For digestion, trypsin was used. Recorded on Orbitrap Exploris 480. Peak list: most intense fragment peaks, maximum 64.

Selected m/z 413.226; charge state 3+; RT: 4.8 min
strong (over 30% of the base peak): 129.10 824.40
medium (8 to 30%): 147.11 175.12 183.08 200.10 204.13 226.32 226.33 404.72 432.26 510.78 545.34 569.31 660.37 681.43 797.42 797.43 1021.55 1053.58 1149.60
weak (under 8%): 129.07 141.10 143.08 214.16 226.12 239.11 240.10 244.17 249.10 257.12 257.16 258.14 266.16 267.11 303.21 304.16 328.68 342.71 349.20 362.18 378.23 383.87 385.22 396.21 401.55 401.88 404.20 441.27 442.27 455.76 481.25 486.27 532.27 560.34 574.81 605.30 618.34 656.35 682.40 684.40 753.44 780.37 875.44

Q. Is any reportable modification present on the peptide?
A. No modifications to list.

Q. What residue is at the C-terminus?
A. Lysine, i.e. K.

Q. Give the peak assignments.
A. 129.10 is y1-18, 147.11 is y1, 183.08 is b2-17, 200.10 is b2, 257.16 is y2-18, 258.14 is y2-17, 385.22 is y3-18, 455.76 is y7(2+), 510.78 is y8-18(2+), 532.27 is y4, 574.81 is y9-18(2+), 660.37 is y5, 797.43 is y6, 1021.55 is y8-17, 1149.60 is y9-17

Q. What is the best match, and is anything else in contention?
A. AQQLHKEQQK - 99%